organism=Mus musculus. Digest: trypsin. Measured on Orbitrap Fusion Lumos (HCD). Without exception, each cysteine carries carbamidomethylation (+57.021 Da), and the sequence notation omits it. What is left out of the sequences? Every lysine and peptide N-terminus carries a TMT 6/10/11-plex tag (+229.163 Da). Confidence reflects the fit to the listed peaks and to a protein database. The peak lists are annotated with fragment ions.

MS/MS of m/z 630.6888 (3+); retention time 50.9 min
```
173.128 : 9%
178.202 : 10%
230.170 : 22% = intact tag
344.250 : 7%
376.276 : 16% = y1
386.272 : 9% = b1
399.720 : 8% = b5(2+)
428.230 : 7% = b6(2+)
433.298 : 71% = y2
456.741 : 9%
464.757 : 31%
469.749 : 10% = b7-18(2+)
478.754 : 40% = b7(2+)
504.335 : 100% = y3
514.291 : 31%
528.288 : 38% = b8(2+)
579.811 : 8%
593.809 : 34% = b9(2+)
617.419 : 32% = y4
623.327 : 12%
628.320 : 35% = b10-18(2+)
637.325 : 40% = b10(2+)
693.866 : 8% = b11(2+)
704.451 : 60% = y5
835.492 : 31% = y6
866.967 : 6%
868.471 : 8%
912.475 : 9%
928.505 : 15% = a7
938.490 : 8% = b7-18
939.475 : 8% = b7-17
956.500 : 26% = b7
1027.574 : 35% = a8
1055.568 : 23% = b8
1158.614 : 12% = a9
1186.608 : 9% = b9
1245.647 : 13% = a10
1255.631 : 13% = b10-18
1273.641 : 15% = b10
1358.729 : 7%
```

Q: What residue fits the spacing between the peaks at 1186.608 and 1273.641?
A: The spacing comes out at 87.033. That corresponds to serine (S), residue mass 87.032.

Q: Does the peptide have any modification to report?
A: No, there is none to report.

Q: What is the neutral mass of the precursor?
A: 1889.045 Da = 3 × (m/z − 1.00728).

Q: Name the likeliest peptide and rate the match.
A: RPGEEGTVMSLAGK
Probability correct: 0.99

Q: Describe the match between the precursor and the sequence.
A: Theoretical m/z 630.6888; mass error 0.0 ppm.